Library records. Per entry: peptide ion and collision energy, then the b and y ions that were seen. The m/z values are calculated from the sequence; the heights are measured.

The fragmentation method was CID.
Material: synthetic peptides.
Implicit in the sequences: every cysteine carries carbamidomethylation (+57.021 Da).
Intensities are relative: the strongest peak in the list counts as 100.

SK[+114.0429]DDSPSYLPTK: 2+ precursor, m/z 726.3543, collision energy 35
248.16 4 y2
330.18 18 b2
345.21 79 y3
445.20 13 b3
458.30 37 y4
497.71 1 b8(2+)
560.23 17 b4
561.77 3 y10(2+)
602.78 1 b10(2+)
621.36 6 y5
647.26 21 b5
653.30 1 b11(2+)
682.84 6 y11(2+)
708.39 29 y6
744.32 1 b6
805.45 52 y7
831.35 5 b7
892.48 38 y8
994.41 30 b8
1007.50 31 y9
1107.50 100 b9
1122.53 90 y10
1204.55 2 b10
1305.60 5 b11

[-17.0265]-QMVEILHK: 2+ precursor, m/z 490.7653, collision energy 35
147.11 8 y1
243.08 5 b2
284.17 30 y2
320.19 6 y5(2+)
342.15 63 b3
369.73 52 y6(2+)
397.26 99 y3
417.71 1 b7(2+)
435.25 4 y7(2+)
471.19 75 b4
510.34 100 y4
584.27 35 b5
639.38 91 y5
697.36 9 b6
738.45 18 y6
834.42 37 b7

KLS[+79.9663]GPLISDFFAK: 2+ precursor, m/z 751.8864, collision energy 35
242.19 8 b2
338.68 9 b6(2+)
365.22 14 y3
395.22 8 b7(2+)
409.18 15 b3
414.22 3 y7(2+)
438.73 19 b8(2+)
466.21 5 b4
470.76 5 y8(2+)
496.25 6 b9(2+)
512.29 60 y4
519.29 8 y9(2+)
547.80 12 y10(2+)
563.26 36 b5
569.78 4 b10(2+)
627.31 44 y5
631.30 30 y11(2+)
643.32 15 b11(2+)
676.34 59 b6
678.83 26 b12(2+)
687.84 35 y12(2+)
714.35 100 y6
789.43 23 b7
827.43 22 y7
876.46 49 b8
940.51 24 y8
991.49 37 b9
1037.57 24 y9
1094.59 70 y10
1138.55 11 b10
1261.59 43 y11
1285.62 7 b11
1356.66 19 b12
1374.67 5 y12

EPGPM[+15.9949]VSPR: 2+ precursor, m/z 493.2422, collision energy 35
175.12 2 y1
272.17 42 y2
303.16 1 y5(2+)
351.68 12 y6(2+)
359.20 100 y3
380.19 76 y7(2+)
381.18 28 b4
428.72 2 y8(2+)
458.27 31 y4
605.31 2 y5
759.38 6 y7